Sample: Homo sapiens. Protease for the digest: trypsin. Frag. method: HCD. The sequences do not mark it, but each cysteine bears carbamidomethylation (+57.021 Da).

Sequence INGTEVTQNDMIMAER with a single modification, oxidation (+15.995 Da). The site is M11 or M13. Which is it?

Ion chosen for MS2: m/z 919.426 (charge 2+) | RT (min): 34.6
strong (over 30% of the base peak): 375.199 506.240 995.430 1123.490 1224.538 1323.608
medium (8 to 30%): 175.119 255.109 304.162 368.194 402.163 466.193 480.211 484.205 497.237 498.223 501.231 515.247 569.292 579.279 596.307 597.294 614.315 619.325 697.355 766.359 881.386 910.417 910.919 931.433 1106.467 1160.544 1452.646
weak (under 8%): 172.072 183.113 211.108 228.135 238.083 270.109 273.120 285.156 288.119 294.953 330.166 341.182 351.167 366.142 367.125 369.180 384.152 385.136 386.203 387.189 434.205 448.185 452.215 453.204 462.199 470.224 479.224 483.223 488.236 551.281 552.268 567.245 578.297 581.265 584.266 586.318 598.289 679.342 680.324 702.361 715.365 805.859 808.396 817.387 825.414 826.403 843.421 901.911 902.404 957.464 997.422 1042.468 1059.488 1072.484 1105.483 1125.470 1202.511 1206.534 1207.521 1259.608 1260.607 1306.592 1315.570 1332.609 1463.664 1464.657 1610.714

The position is M11, as in INGTEVTQNDM[Oxidation]IMAER. The ion evidence from y(4) at 506.240, y(5) at 619.325 and b(12) at 1332.609 matches a modified M11 and not a modification on M13.

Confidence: almost certain, 99%
Peak annotations:
172.072: int NG
175.119: y(1)
211.108: b(2)-NH3
228.135: b(2)
255.109: int NGT-H2O
270.109: int GTE-H2O
273.120: int NGT
285.156: b(3)
288.119: int GTE
304.162: y(2)
330.166: int TEV
368.194: b(4)-H2O
369.180: b(4)-NH3
375.199: y(3)
386.203: b(4)
387.189: int GTEV
402.163: int NGTE
497.237: b(5)-H2O
498.223: y(8)²⁺
506.240: y(4)
515.247: b(5)
586.318: a(6)
596.307: b(6)-H2O
597.294: b(6)-NH3
614.315: b(6)
619.325: y(5)
697.355: b(7)-H2O
702.361: y(6)-CH4SO
715.365: b(7)
766.359: y(6)
805.859: y(14)²⁺
817.387: y(7)-CH4SO
825.414: b(8)-H2O
826.403: b(8)-NH3
843.421: b(8)
881.386: y(7)
910.417: precursor-H2O²⁺
910.919: precursor-NH3²⁺
931.433: y(8)-CH4SO
957.464: b(9)
995.430: y(8)
1059.488: y(9)-CH4SO
1072.484: b(10)
1105.483: y(9)-H2O
1106.467: y(9)-NH3
1123.490: y(9)
1160.544: y(10)-CH4SO
1202.511: b(11)-NH3
1206.534: y(10)-H2O
1207.521: y(10)-NH3
1224.538: y(10)
1259.608: y(11)-CH4SO
1260.607: y(11)-CH4SO+i
1323.608: y(11)
1332.609: b(12)
1452.646: y(12)
1463.664: b(13)
1464.657: b(13)+i
1610.714: y(14)